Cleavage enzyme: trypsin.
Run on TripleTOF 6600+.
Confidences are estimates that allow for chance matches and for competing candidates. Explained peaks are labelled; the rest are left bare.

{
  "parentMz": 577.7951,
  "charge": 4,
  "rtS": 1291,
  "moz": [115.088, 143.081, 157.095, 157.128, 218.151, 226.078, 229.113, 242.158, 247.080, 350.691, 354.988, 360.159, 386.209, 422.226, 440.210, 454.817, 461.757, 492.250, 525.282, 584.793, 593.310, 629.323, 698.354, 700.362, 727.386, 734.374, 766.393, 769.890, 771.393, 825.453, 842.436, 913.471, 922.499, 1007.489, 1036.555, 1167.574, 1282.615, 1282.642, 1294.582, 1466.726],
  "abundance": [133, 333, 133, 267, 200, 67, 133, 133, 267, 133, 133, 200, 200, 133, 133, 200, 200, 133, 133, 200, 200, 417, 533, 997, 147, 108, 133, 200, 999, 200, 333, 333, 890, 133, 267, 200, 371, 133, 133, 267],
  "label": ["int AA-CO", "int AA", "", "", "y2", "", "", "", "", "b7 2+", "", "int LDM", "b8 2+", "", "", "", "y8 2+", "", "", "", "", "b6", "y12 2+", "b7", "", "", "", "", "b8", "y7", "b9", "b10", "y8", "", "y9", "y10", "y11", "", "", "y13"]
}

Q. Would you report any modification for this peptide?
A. No modifications to list.

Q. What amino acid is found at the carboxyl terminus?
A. K, that is, lysine.

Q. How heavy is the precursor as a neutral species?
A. A neutral mass of 2307.151 Da follows from (m/z − 1.00728) × 4.

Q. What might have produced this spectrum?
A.
* NKSEVAAAAALDMNPDLHIEAK	0.99